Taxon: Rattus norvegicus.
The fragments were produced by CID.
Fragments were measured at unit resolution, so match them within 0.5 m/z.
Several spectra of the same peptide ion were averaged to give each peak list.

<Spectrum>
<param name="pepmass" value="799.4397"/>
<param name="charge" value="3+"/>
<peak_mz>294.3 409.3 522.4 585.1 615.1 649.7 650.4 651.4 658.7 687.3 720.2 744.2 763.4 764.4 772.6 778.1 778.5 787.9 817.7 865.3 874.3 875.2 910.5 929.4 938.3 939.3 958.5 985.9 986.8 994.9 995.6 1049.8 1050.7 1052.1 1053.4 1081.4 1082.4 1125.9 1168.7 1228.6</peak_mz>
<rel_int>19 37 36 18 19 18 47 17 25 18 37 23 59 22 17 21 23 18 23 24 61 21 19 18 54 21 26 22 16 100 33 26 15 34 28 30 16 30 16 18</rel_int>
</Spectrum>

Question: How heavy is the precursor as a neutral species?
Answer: Using (m/z − 1.00728) × 3, the mass is 2395.297 Da.

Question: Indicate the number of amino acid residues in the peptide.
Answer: 22 residues long.

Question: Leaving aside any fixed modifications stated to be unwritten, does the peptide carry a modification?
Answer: Yes. To be listed: oxidation on M21.

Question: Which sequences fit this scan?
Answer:
- GKLPPGPTPLPIFGNFLQIDM(+15.99)K, probability 99%

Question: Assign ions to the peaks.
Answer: [(294.3, "y2+"), (409.3, "y3+"), (522.4, "y4+"), (585.1, "b12++"), (615.1, "y10++"), (649.7, "b13-H2O++"), (650.4, "y5+"), (651.4, "y5+ 13C"), (658.7, "b13++"), (687.3, "b14++"), (720.2, "y12++"), (744.2, "b15++"), (763.4, "y6+"), (764.4, "y6+ 13C"), (817.7, "b16++"), (865.3, "b17-H2O++"), (874.3, "b17++"), (910.5, "y7+"), (938.3, "b18++"), (958.5, "b10+"), (994.9, "b19++"), (1049.8, "y19++"), (1052.1, "b20++"), (1081.4, "y9+"), (1082.4, "y9+ 13C"), (1125.9, "b21++"), (1168.7, "b12+"), (1228.6, "y10+")]

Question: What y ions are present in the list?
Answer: y2, y3, y4, y5, y6, y7, y9, y10, y12 and y19.

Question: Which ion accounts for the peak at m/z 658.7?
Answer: The peak at m/z 658.7 belongs to b13++, i.e. the first 13 residues (GKLPPGPTPLPIF), charge 2+.

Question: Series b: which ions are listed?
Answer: b10, b12, b13, b14, b15, b16, b17, b18, b19, b20 and b21.

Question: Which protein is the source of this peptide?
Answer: Cytochrome P450 2C12, female-specific (Cyp2c12, P11510), residues 27 to 48.